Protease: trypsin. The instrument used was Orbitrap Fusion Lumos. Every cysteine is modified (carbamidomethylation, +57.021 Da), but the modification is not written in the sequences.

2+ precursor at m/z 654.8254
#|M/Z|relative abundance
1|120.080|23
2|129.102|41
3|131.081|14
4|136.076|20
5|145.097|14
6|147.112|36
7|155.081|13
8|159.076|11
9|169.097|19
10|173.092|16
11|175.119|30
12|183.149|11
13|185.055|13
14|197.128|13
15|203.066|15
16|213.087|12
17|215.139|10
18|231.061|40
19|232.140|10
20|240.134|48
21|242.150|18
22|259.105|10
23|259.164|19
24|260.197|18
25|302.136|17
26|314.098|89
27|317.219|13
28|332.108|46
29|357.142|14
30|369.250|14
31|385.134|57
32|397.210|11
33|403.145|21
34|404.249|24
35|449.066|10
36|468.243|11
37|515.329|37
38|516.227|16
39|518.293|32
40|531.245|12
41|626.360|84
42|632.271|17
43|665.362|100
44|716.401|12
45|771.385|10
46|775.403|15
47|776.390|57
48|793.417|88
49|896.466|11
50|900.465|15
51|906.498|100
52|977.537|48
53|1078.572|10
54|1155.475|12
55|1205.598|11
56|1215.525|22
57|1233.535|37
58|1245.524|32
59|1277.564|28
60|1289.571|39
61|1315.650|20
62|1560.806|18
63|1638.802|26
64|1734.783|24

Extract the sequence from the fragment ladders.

For precursor m/z 654.8254 and charge 2+: neutral mass 1307.636 Da.

For the y series, read from the C-terminus and start from water plus a proton (19.018):
y1 147.112: +128.094 = K
y2 260.197: +113.085 = L/I
y3 317.219: +57.022 = G
y4 404.249: +87.030 = S
y5 518.293: +114.044 = N
y6 665.362: +147.069 = F
y7 793.417: +128.055 = Q
y8 906.498: +113.081 = L/I
y9 977.537: +71.039 = A
y10 1078.572: +101.035 = T
What is left from the last y ion to MH+: 230.07 = a mass that would fit D + D, or E + T

b series, N-terminal residue first, counted from a proton (1.007):
b2 231.061: +230.054 = perhaps D + D
b3 332.108: +101.047 = T
b4 403.145: +71.037 = A
b5 516.227: +113.082 = L/I

What the steps support is [230.054 Da]TALQFNSGLK; they leave the rest open. Leu and Ile weigh the same, so both are written L.

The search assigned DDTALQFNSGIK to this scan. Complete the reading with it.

230.054 Da is DD, whose residues add up to 230.054.
The whole peptide comes to 1307.636 Da, against 1307.636 measured.

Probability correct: 0.99
Assigned peaks:
* 147.11 = y1 +K
* 260.20 = y2 +I
* 317.22 = y3 +G
* 404.25 = y4 +S
* 518.29 = y5 +N
* 665.36 = y6 +F
* 793.42 = y7 +Q
* 397.21 = y7 2+
* 906.50 = y8 +L
* 977.54 = y9 +A
* 1078.57 = y10 +T
* 231.06 = b2 +DD
* 332.11 = b3 +T
* 403.15 = b4 +A
* 516.23 = b5 +L
* 129.10 = y1-H2O
* 775.40 = y7-H2O
* 776.39 = y7-NH3
* 314.10 = b3-H2O
* 385.13 = b4-H2O
* 203.07 = a2
* 145.10 = int(TA-CO)
* 155.08 = int(TA-H2O)
* 173.09 = int(TA)
* 242.15 = int(LQ)
* 259.11 = int(NSG)
* 120.08 = Imm-F